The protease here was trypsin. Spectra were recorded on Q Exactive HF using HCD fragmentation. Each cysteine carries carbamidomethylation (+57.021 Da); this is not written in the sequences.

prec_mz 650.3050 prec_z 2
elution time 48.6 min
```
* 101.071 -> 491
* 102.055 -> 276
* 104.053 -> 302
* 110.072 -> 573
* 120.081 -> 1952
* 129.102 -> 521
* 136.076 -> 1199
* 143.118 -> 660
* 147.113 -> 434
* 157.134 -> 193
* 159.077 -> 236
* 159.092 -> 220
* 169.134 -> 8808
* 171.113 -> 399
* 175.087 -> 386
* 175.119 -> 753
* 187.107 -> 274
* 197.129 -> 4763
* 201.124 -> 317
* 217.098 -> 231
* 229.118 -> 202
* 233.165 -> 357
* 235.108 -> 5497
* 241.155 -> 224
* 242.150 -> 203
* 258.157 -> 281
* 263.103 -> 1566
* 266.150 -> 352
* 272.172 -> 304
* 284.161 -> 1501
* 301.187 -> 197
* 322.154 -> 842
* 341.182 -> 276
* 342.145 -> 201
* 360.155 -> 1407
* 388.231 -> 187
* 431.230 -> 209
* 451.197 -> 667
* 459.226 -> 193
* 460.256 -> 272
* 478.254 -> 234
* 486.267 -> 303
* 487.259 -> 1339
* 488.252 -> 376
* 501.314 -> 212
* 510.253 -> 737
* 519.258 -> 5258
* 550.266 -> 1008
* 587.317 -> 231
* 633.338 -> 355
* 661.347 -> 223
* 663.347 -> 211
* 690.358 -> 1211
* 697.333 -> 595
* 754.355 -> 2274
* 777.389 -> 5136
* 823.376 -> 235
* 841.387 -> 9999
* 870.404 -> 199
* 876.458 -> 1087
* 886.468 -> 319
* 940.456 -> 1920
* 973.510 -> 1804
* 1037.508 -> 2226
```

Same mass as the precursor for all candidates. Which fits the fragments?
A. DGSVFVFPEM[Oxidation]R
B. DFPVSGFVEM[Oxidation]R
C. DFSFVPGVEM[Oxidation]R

Candidate B. b and y ions with a match: 3 for A, 13 for B and 7 for C.

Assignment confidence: very high
Peak identities:
175.119	y1
322.154	y2
451.197	y3
550.266	y4
697.333	y5
754.355	y6
841.387	y7
940.456	y8
1037.508	y9
519.258	y9 2+
263.103	b2
360.155	b3
459.226	b4
258.157	y2-CH4SO
486.267	y4-CH4SO
633.338	y5-CH4SO
690.358	y6-CH4SO
777.389	y7-CH4SO
823.376	y7-H2O
876.458	y8-CH4SO
973.510	y9-CH4SO
487.259	y9-CH4SO 2+
510.253	y9-H2O 2+
342.145	b3-H2O
235.108	a2
431.230	a4
169.134	int PV-CO
187.107	int VS
197.129	int PV
201.124	int VE-CO
229.118	int VE
266.150	int PVS-H2O
284.161	int PVS
341.182	int PVSG
488.252	int PVSGF
587.317	int PVSGFV
102.055	imm E
104.053	imm M
120.081	imm F